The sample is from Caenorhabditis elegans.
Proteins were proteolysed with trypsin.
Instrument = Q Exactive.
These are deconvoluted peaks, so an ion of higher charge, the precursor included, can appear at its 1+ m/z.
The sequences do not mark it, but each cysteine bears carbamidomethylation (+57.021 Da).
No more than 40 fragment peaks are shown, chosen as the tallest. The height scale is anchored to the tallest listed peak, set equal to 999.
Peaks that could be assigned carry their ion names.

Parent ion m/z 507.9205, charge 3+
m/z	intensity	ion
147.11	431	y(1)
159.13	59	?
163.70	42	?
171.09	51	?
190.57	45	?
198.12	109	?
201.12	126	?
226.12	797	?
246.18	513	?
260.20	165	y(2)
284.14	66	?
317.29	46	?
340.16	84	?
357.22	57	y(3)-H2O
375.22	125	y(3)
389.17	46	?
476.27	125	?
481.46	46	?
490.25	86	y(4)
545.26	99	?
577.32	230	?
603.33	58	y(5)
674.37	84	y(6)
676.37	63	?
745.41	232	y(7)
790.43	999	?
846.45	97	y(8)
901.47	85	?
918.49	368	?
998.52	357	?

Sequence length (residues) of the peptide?
14 amino acid residues.

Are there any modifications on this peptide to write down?
Nope.

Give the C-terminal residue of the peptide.
It is lysine (K).

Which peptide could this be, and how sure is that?
MTSEQVTAAIDDLK, probability 99%

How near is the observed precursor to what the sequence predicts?
Since the calculated m/z is 507.9204, the error works out to +0.3 ppm.

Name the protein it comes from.
RNA polymerase-associated protein CTR9 (ctr-9, Q03560), residues 805 to 818.